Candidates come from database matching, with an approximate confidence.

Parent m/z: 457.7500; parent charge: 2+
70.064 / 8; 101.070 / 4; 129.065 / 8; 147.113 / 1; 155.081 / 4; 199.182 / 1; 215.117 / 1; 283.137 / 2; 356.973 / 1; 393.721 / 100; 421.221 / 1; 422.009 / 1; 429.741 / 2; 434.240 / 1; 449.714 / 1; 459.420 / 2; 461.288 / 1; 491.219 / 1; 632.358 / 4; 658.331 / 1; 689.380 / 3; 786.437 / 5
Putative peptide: GAPGPSTSLK [fairly high]
Modified residues: none | Formula: C39H67N11O14 | Precursor mass error: -1.6 ppm | Bond coverage: 4 of 9 | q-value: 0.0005 | Source protein: A-kinase anchoring protein 4 (AKAP4, F6Y5Z4) | Position in protein: 597-606 | Order not fixed by the main ion series: G1-A2, P5-L9
Fragment annotation:
147.113 y1 +K
632.358 y6
689.380 y7 +G
786.437 y8 +P
393.721 y8++
129.065 b2 +GA
283.137 b4 +PG
101.070 a2
155.081 internal-PG
70.064 imm(P)

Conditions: The specimen is from Equus caballus. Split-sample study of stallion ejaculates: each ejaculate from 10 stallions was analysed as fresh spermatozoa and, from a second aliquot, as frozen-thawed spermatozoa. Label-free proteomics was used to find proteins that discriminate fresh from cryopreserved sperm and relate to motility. Experimental condition: material: spermatozoa; method: reversed-phase UHPLC, positive ESI, Q-TOF, auto MS/MS, label-free. Proteins were proteolysed with trypsin. Fragmented using CID.